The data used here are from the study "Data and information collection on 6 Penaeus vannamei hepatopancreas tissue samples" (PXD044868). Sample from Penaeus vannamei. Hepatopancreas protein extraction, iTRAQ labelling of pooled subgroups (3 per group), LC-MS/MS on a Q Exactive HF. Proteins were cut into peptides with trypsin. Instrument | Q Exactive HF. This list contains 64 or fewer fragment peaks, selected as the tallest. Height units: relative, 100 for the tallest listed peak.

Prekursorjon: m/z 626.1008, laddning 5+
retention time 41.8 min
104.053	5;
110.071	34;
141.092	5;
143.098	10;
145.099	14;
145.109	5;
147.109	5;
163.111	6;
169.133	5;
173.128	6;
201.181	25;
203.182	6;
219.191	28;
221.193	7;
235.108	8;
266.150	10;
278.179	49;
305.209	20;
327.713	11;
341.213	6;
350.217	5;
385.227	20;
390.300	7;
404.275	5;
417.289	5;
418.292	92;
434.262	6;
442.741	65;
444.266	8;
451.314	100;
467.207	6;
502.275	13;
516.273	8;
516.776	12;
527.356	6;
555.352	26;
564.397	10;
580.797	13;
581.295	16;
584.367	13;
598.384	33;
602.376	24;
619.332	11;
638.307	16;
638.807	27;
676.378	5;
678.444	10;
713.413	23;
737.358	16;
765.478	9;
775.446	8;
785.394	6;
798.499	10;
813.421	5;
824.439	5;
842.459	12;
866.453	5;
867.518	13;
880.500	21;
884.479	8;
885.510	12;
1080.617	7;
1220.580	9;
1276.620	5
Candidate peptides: {"K[iTRAQ8plex]STDDHLENEMVFDSNFETLSHAR": "tentative, 50%"}
Precursor neutral mass: 3125.468 Da
Identified fragments: imm(M) (104.053); imm(H) (110.071); y(10)^2+ (581.295); y(11)^2+ (638.807); b(10)^2+ (737.358); y(7) (813.421)